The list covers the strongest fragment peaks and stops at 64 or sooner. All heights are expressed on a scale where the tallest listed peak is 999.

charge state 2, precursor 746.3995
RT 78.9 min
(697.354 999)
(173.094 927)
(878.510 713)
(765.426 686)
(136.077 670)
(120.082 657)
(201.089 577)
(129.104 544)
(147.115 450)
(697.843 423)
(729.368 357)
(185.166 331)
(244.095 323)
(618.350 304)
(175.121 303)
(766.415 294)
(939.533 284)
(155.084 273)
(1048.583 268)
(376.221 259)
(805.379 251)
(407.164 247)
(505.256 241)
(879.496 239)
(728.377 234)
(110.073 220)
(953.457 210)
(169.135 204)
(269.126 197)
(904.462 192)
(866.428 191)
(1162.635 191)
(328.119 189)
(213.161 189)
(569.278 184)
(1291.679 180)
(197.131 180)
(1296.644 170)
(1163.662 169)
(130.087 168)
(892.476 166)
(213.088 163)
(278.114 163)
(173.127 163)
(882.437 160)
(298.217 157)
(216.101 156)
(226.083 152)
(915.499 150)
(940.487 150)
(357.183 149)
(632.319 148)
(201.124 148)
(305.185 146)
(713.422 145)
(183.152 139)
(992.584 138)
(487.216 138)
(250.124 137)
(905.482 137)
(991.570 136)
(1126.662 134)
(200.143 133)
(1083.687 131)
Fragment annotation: {"147.115": "y1 +K", "305.185": "y3 +SA", "376.221": "y4 +A", "505.256": "y5 +E", "618.350": "y6 +L", "765.426": "y7 +F", "878.510": "y8 +L", "991.570": "y9 +L", "1048.583": "y10 +G", "1162.635": "y11 +N", "1291.679": "y12 +E", "201.089": "b2 +AE", "129.104": "y1-18", "130.087": "y1-17", "201.124": "y2-17", "173.094": "a2", "120.082": "imm F"}
Peptide candidates:
  AEENGLLFLEASAK (0.99)
Modifications: none | Molecular formula: C66H106N16O23 | Cleavages seen: 11 of 13 | Protein: Ras-related protein Rab-14 (RAB14, P61106) | Protein's organism: Homo sapiens | Cleavage: one end was not made by the enzyme

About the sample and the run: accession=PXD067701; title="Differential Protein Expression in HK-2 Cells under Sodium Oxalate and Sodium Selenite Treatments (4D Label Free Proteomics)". Source organism: Homo sapiens. Human proximal tubular HK-2 cells were exposed to sodium oxalate (with sodium selenite also studied) to investigate oxalate-induced injury and ferroptosis by label-free proteomics. These runs hold untreated HK-2 cells and sodium oxalate-treated cells, three replicates each. Recorded for this sample: strain: HK-2; material: cells. The peptides result from digestion with trypsin. MS/MS on Q Exactive, fragmentation by HCD.